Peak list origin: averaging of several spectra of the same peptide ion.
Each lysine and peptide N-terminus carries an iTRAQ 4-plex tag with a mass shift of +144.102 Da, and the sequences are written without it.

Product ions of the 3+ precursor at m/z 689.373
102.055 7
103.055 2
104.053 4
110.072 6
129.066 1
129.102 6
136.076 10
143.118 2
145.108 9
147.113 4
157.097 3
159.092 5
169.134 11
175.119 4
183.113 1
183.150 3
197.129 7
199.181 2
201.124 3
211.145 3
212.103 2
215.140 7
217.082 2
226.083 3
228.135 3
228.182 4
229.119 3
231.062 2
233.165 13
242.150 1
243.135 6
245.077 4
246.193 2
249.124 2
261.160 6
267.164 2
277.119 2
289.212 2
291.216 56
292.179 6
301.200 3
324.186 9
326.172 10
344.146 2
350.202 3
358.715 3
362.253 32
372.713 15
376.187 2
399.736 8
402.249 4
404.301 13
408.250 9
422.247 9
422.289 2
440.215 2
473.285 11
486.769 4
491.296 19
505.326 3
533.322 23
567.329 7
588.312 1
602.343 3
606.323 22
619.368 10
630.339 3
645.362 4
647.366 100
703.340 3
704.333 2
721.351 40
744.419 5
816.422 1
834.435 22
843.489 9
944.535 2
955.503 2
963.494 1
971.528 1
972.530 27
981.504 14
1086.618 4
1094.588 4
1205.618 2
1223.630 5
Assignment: FLQNPVEIFIDDEAK (confident)
Formula: C90[13C]6H148N20[15N]2O28
Calculated mass: 2065.0975 Da
Share of listed intensity explained: 75%
Fragment assignments: y1 291.216, y2 362.253, y3 491.296, y4 606.323, y5 721.351, y6 834.435, y7 981.504, y8 1094.588, y9 1223.630, b1 292.179, b3 533.322, b4 647.366, b5 744.419, b6 843.489, b7 972.530, y3-H2O 473.285, y4-H2O 588.312, y5-H2O 703.340, y6-H2O 816.422, y7-H2O 963.494, y9-H2O 1205.618, b4-NH3 630.339, b7-NH3 955.503, a3 505.326, a4 619.368, a7 944.535, int(PV-CO) 169.134, int(PV) 197.129, int(VE-CO) 201.124, int(NP) 212.103, int(EI-CO) 215.140, int(DE-CO) 217.082, int(VE) 229.119, int(DD) 231.062, int(IF-CO) 233.165, int(LQ) 242.150, int(EI) 243.135, int(DE) 245.077, int(IF) 261.160, int(PVE) 326.172, int(IDD) 344.146, int(FID) 376.187, int(NPVE) 440.215, imm E 102.055, tag ion 145.108, y5-H2O isotope 704.333

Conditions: The sample derives from Plasmodium falciparum. Fragmentation technique: HCD.